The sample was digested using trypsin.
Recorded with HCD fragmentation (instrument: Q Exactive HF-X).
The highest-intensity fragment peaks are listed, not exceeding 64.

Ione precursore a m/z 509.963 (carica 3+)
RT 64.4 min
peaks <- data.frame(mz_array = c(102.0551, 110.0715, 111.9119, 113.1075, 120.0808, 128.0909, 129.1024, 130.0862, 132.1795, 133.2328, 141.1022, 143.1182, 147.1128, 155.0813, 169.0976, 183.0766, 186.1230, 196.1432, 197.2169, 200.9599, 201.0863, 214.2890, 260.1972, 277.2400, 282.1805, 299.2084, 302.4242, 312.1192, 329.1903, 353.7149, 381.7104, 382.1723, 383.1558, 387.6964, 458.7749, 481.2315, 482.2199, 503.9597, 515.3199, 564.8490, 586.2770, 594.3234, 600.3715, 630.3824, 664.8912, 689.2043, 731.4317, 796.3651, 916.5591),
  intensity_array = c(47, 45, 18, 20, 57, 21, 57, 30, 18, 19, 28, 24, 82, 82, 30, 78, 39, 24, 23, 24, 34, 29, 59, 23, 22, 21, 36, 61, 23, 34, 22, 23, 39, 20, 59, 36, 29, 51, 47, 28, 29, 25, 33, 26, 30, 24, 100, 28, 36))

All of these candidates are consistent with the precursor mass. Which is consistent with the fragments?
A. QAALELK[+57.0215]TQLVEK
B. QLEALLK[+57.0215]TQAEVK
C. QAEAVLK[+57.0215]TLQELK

Choose C, QAEAVLK[+57.0215]TLQELK. Match counts for b and y ions: 2 for A, 1 for B and 10 for C.

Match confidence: high
Peak identities: 102.06 (imm. E), 129.10 (y(1)-H2O), 130.09 (y(1)-NH3), 147.11 (y(1)), 183.08 (b(2)-NH3), 201.09 (int. AE), 260.20 (y(2)), 299.21 (int. LK[+57.0215]), 312.12 (b(3)-NH3), 382.17 (b(4)-H2O), 383.16 (b(4)-NH3), 458.77 (y(7)++), 482.22 (b(5)-NH3), 503.96 (prec-H2O+++), 515.32 (y(8)++), 564.85 (y(9)++), 594.32 (b(6)-H2O), 600.37 (y(10)++), 630.38 (y(5)), 664.89 (y(11)++), 731.43 (y(6)), 916.56 (y(7))